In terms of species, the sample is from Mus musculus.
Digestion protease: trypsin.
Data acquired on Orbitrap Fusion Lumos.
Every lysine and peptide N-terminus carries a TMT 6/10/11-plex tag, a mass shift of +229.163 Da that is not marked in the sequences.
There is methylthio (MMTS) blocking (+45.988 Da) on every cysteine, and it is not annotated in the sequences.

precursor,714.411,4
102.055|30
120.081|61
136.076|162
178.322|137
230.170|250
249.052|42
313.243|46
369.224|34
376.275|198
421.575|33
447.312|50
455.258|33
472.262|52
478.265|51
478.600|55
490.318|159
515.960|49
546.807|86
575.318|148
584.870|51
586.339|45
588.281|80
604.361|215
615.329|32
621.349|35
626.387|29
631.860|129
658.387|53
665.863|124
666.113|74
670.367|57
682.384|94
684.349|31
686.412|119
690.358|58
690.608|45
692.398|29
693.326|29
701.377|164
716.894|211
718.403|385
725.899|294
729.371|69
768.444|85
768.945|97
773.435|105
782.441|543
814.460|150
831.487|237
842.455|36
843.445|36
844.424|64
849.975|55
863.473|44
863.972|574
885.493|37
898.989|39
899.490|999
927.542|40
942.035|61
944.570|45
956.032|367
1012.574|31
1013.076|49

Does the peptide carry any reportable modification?
No, there is none to report.

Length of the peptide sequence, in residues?
Peptide length = 19 residues.

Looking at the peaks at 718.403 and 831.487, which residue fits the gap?
It works out to 113.084, which fits leucine or isoleucine (L/I) (residue mass 113.084).

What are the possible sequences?
ENDFKGLTSLYALILNNNK (0.99)

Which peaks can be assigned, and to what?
{"102.055": "immonium E", "120.081": "immonium F", "136.076": "immonium Y", "230.170": "cleaved tag", "376.275": "y1", "455.258": "ILNN internal", "490.318": "y2", "546.807": "b5^2", "575.318": "b6^2", "588.281": "b3", "604.361": "y3", "631.860": "b7^2", "682.384": "b8^2", "701.377": "y4-17", "716.894": "b9-18^2", "718.403": "y4", "725.899": "b9^2", "773.435": "b10-18^2", "782.441": "b10^2", "814.460": "y5-17", "831.487": "y5", "863.972": "b11^2", "899.490": "b12^2", "927.542": "y6-17", "944.570": "y6", "956.032": "b13^2", "1012.574": "b14^2", "1013.076": "b14^2 13C"}